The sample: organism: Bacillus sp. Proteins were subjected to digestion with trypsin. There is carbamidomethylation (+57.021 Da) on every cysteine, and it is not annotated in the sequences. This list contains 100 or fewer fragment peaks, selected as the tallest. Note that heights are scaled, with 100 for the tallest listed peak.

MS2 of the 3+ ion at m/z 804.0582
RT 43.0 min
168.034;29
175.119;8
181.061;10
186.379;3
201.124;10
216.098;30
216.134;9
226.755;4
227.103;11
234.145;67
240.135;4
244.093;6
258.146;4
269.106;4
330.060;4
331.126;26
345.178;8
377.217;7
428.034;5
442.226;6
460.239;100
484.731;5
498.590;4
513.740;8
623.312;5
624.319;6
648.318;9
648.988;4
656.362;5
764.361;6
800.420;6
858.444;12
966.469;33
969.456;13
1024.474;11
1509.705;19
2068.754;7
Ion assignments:
ion	m/z
y2 +SK	234.145
y4 +PE	460.239
y5 +Y	623.312
y8 +TEL	966.469
b2 +SQ	216.098
b3 +D	331.126
y2-H2O	216.134
y3-H2O	345.178
y4-H2O	442.226
b13-H2O++	764.361
int PE	227.103
int KE-H2O	240.135
int QD	244.093
int KE	258.146
int HM	269.106
Match: SQDAFLHMKEEKTELYPESK - fairly confident
Modifications: none | Monoisotopic mass: 2409.1522 Da | Precursor mass error: +0.2 ppm | Matched intensity: 63% | Backbone bonds with an ion: 6 of 19 | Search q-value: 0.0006 | Order not shown by the fragments: S1-Q2, A4-K12, T13-L15, P17-E18, S19-K20